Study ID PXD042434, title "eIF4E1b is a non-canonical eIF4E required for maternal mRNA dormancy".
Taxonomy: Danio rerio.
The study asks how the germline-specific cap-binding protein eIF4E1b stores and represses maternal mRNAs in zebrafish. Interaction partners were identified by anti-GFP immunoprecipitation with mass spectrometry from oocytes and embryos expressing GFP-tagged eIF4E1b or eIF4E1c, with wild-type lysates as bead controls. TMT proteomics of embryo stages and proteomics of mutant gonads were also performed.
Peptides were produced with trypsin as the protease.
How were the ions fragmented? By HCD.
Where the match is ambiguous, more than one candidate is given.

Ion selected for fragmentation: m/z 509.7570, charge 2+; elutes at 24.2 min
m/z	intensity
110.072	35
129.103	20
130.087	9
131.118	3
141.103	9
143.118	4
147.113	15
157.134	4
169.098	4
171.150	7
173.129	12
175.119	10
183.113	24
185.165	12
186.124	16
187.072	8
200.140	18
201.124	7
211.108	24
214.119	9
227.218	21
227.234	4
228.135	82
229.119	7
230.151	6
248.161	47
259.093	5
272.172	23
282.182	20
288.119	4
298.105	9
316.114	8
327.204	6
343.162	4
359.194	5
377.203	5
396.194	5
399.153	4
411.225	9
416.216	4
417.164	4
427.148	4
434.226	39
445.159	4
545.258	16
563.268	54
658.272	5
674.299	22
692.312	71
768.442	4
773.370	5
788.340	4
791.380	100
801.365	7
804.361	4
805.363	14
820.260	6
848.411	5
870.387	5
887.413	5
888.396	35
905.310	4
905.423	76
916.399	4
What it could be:
1. INVEEGETK (99%)
Modified residues: none | Molecular formula: C42H71N11O18 | Calculated mass: 1017.4979 Da | Share of listed intensity explained: 73% | Backbone bonds with an ion: 8 of 8 | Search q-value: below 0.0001 | Order taken from the database: none
Assigned peaks: [(129.103, "y1-H2O"), (130.087, "y1-NH3"), (147.113, "y1"), (186.124, "int NV-CO"), (187.072, "int EG"), (200.140, "a2"), (201.124, "int VE-CO"), (211.108, "b2-NH3"), (214.119, "int NV"), (228.135, "b2"), (229.119, "int VE"), (230.151, "y2-H2O"), (248.161, "y2"), (259.093, "int EE"), (288.119, "int GET"), (298.105, "int EEG-H2O"), (316.114, "int EEG"), (327.204, "b3"), (343.162, "int NVE"), (359.194, "y3-H2O"), (377.203, "y3"), (396.194, "y7++"), (416.216, "y4-H2O"), (417.164, "int EGET"), (434.226, "y4"), (445.159, "int EEGE"), (545.258, "y5-H2O"), (563.268, "y5"), (674.299, "y6-H2O"), (692.312, "y6"), (773.370, "y7-H2O"), (791.380, "y7"), (887.413, "y8-H2O"), (888.396, "y8-NH3"), (905.423, "y8")]